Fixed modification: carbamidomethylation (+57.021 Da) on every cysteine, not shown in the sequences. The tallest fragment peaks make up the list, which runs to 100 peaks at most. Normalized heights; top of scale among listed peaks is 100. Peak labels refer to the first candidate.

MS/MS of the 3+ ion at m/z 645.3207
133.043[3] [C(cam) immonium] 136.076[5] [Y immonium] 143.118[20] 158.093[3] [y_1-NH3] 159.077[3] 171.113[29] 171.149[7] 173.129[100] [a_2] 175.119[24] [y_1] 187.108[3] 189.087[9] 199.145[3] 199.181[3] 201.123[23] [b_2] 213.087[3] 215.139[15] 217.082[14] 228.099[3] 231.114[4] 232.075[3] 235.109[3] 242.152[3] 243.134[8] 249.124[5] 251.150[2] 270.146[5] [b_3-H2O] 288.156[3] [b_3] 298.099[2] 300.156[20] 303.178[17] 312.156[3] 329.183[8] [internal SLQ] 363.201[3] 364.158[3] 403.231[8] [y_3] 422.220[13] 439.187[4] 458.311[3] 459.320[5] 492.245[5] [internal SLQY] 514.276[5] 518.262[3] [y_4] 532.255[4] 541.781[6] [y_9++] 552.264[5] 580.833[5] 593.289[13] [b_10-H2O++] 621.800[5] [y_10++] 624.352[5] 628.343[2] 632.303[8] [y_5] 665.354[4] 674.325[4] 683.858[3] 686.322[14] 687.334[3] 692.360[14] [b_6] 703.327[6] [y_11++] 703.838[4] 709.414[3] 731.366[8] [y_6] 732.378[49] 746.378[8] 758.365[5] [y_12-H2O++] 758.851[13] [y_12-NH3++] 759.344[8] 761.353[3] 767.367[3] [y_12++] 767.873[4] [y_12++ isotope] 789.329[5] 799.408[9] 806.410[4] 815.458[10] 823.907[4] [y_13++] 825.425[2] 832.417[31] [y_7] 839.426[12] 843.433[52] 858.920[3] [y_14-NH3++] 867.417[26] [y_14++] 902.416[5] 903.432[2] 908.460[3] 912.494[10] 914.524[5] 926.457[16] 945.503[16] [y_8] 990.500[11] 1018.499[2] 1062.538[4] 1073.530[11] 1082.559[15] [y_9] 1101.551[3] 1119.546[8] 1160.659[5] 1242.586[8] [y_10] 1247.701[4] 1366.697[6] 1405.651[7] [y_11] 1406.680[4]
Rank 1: TVSLQYCHITVNDLDR (high)
Modifications: only the fixed ones
Matched intensity: 42%
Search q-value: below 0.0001
Source protein: Lyase (FRAAL2073, Q0RP13)
Position in protein: 2-17
Taxon: Frankia alni
Order taken from the database: T1-V2, L14-D15

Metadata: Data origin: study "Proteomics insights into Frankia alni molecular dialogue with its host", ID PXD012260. The sample derives from Frankia alni ACN14a. Sample details: strain: ACN14a. The protease here was trypsin. The peptides were measured on Q Exactive.